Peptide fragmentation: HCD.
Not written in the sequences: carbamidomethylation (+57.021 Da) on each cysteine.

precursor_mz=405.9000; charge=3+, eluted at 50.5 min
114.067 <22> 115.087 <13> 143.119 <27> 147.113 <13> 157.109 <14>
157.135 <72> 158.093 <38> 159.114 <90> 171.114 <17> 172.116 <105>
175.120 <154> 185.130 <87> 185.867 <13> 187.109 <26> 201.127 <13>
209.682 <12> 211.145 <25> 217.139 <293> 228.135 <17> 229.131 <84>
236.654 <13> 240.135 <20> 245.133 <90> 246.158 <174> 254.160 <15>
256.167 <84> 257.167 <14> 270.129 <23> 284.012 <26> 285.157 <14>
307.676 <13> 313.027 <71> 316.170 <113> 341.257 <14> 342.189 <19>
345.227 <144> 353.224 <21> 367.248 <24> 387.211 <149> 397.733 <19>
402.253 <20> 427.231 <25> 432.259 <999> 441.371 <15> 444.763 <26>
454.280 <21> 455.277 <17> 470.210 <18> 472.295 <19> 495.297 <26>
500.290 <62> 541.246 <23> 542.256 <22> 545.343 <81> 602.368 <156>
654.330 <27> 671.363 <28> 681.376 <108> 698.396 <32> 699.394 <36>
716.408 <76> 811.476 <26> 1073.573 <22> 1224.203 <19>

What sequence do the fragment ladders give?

Charge 3+ and m/z 405.9000 put the neutral mass of the precursor at 1214.678 Da.

y-ion ladder, read starting at the C-terminus, from H2O plus a proton (19.018):
y1 175.120: +156.102 = R
y2 246.158: +71.038 = A
y3 345.227: +99.069 = V
y4 432.259: +87.032 = S
y5 545.343: +113.084 = L/I
y6 602.368: +57.025 = G
y7 716.408: +114.040 = N
Interval from the last y ion to the full peptide (MH+): 499.28 = an unassigned stretch

Reading from the N-terminal end, the b series starts at a proton (1.007):
b2 245.133: +244.126 = tentatively F + P, or L/I + M, order unknown
b3 316.170: +71.037 = A
b4 387.211: +71.041 = A
b5 500.290: +113.079 = L/I
b7 671.363: +171.073 = tentatively G + N, order unknown

Together the steps give [244.126]AALNGLSVAR, with each open stretch written as its mass. Mass does not tell L from I, so L stands for either.

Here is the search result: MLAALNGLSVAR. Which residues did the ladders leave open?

244.126 Da is ML, whose residues add up to 244.125.
The peptide's calculated mass is 1214.681 Da.

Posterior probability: 0.90
Peak annotations:
143.119 → internal-GL-CO
157.109 → y1-H2O+
157.135 → internal-LA-CO
158.093 → y1-NH3+
159.114 → internal-SV-CO
171.114 → internal-GL
175.120 → y1+
185.130 → internal-LA
187.109 → internal-SV
217.139 → a2+
228.135 → internal-LN
229.131 → y2-NH3+
245.133 → b2+
246.158 → y2+
256.167 → internal-LAA
285.157 → internal-LNG
316.170 → b3+
345.227 → y3+
387.211 → b4+
432.259 → y4+
500.290 → b5+
545.343 → y5+
602.368 → y6+
654.330 → b7-NH3+
671.363 → b7+
698.396 → y7-H2O+
716.408 → y7+
811.476 → y8-H2O+